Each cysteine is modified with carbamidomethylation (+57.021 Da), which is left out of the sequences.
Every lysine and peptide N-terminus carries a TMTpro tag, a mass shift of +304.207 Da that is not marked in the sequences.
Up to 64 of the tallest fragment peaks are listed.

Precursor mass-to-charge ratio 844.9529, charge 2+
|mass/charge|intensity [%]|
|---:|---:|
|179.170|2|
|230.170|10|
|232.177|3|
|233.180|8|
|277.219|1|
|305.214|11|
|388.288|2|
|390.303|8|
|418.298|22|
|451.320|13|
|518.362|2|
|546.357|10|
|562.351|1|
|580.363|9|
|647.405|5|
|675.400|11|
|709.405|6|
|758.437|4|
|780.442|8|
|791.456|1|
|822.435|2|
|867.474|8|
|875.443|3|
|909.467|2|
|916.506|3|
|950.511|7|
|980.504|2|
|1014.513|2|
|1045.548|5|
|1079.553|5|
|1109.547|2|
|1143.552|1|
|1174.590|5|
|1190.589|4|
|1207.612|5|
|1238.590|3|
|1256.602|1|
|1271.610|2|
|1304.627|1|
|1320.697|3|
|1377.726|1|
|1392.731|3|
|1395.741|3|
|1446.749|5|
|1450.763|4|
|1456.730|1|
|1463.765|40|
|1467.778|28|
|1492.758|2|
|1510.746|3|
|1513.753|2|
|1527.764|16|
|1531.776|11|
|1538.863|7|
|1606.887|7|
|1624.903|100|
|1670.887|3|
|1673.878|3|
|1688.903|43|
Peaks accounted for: 305.21 whole tag, 390.30 a1, 418.30 b1, 451.32 y1, 518.36 a2, 546.36 b2, 562.35 y2-H2O, 580.36 y2, 647.41 a3, 675.40 b3, 709.41 y3, 758.44 b4-CH4SO, 780.44 y4, 822.44 b4, 867.47 y5, 909.47 b5, 916.51 b6-CH4SO, 950.51 y6-CH4SO, 980.50 b6, 1014.51 y6, 1045.55 b7-CH4SO, 1079.55 y7-CH4SO, 1109.55 b7, 1143.55 y7, 1174.59 b8-CH4SO, 1207.61 y8-CH4SO, 1238.59 b8, 1271.61 y8, 1688.90 p
Rank 1: LQEM[Oxidation]SAEEK
Match confidence: firm
Modifications: oxidation on M4
Calculated monoisotopic mass: 1687.8948 Da
Intensity explained: 43%
From protein: Obg-like ATPase 1 (OLA1, A0A9F2QYY7)
Protein positions: 276-284
Observed mass: 1687.891 Da

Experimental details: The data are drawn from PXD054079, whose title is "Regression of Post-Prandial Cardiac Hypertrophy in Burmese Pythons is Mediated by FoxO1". The specimen is from Python bivittatus. Recorded for this sample: material: heart ventricle tissue; mixed: pooled feeding timepoints (TMT multiplex). Digest: trypsin. MS used: Q Exactive HF-X. These are deconvoluted peaks, so an ion of higher charge, the precursor included, can appear at its 1+ m/z.